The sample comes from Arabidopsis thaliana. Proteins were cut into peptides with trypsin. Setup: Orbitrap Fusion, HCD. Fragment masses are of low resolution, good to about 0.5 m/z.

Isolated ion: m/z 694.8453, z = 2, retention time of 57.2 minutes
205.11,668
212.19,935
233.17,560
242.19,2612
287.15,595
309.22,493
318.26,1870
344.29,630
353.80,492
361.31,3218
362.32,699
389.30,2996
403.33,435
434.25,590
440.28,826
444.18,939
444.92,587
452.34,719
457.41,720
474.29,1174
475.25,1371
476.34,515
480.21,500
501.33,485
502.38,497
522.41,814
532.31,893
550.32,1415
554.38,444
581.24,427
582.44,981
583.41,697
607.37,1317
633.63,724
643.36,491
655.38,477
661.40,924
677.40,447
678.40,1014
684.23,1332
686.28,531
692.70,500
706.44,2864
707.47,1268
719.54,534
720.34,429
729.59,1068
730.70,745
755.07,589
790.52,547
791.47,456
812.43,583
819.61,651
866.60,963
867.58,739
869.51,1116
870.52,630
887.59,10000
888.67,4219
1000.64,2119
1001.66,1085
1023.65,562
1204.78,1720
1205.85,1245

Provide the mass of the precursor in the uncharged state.
Computed: 1387.676 Da. Method: (m/z − 1.00728) × 2.

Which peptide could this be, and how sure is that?
1. ALGFLPEEGHGVY [99%]

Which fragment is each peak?
242.19 = b3 | 361.31 = a4 | 389.30 = b4 | 444.18 = y8++ | 457.41 = y4-H2O | 474.29 = a5 | 475.25 = y4 | 476.34 = y4 isotope | 502.38 = b5 | 532.31 = y5 | 643.36 = y6-H2O | 661.40 = y6 | 790.52 = y7 | 869.51 = y8-H2O | 870.52 = y8-H2O isotope | 887.59 = y8 | 888.67 = y8 isotope | 1000.64 = y9 | 1001.66 = y9 isotope | 1023.65 = a10 | 1204.78 = y11 | 1205.85 = y11 isotope

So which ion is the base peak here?
m/z 887.59 corresponds to y8, i.e. the last 8 residues (PEEGHGVY), charge 1+.

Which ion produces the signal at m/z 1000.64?
The signal at m/z 1000.64 is annotated y9: the last 9 residues (LPEEGHGVY), charge 1+.

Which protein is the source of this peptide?
Protease Do-like 7 (DEGP7, Q8RY22), residues 991 to 1003; it is shared, with other genes numbering 4.

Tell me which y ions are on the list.
y4, y5, y6, y7, y8, y9 and y11.